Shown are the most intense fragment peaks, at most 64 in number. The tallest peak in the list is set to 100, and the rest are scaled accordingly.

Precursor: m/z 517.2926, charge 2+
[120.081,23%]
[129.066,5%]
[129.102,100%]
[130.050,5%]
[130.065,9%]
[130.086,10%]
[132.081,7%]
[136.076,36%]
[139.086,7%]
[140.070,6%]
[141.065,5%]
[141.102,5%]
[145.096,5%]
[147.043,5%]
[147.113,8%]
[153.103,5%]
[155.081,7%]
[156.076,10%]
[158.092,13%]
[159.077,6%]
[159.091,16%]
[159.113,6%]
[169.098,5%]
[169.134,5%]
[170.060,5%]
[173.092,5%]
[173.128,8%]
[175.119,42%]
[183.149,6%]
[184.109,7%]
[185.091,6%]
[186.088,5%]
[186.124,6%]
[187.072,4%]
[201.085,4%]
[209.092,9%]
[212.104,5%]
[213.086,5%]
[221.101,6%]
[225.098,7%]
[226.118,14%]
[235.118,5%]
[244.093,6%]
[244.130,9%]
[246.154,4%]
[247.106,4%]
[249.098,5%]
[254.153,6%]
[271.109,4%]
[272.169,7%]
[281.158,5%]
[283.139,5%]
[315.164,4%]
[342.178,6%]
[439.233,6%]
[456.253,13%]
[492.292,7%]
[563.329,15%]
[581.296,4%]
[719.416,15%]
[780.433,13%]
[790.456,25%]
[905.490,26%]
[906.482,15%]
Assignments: 120.081: immonium F | 158.092: y(1)-NH3 | 175.119: y(1) | 226.118: b(2)-H2O | 244.093: int(DAG) | 244.130: b(2) | 246.154: y(2) | 315.164: b(3) | 492.292: y(4) | 563.329: y(5) | 719.416: y(7) | 790.456: y(8) | 905.490: y(9)
Call: KDAGVAFVAR - 0.99
Modifications: none | Formula: C46H76N14O13 | Calculated monoisotopic mass: 1032.5716 Da | Cleavages seen: 7 of 9

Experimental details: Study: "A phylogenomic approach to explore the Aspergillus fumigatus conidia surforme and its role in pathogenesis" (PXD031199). The sample: material: conidial surface peptides (trypsin shaving); medium: potato dextrose agar. Proteins were subjected to digestion with trypsin. The peptides were measured on Q Exactive HF.